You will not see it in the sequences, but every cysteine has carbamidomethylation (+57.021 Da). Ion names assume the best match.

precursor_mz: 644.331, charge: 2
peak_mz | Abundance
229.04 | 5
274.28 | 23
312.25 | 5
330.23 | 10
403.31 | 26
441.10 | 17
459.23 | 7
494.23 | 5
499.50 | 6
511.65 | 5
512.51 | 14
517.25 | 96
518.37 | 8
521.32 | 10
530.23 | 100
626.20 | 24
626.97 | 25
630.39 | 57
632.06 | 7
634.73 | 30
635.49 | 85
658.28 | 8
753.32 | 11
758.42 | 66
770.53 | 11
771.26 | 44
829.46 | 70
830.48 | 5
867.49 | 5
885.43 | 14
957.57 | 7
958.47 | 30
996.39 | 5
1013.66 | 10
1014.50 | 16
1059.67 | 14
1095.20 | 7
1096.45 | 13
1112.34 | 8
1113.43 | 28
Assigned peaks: y2 +VR 274.28; y3 +E 403.31; y4 +N 517.25; y5 +I 630.39; y6 +Q 758.42; y7 +A 829.46; y8 +Q(deam) 958.47; y9 +T 1059.67; b2 +DL 229.04; b3 +T 330.23; b4 +Q(deam) 459.23; b5 +A 530.23; b6 +Q 658.28; b7 +I 771.26; b8 +N 885.43; b9 +E 1014.50; b10 +V 1113.43; y9-H2O^2+ 521.32; b3-H2O 312.25; b4-H2O 441.10; b7-H2O 753.32; b8-H2O 867.49; b9-H2O 996.39; b10-NH3 1096.45; parent-H2O^2+ 635.49; y4 iso1 518.37; y7 iso1 830.48
Match: DLTQ(deam)AQINEVR (firm, 99%)
Formula: C53H90N16O21 | Intensity explained: 83% | Cleavages seen: 9 of 10 | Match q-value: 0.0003 | Measured neutral mass: 1286.647 Da

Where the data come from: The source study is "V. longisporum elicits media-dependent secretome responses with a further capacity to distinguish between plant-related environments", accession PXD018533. Taxonomy: Verticillium longisporum. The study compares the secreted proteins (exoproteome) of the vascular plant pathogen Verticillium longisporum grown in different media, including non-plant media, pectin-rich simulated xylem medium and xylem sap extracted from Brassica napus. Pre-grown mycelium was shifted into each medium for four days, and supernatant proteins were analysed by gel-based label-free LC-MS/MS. Proteins were digested with trypsin. Mass spectrometer LTQ Orbitrap Velos, fragmentation CID. Fragment masses are of low resolution, good to about 0.5 m/z.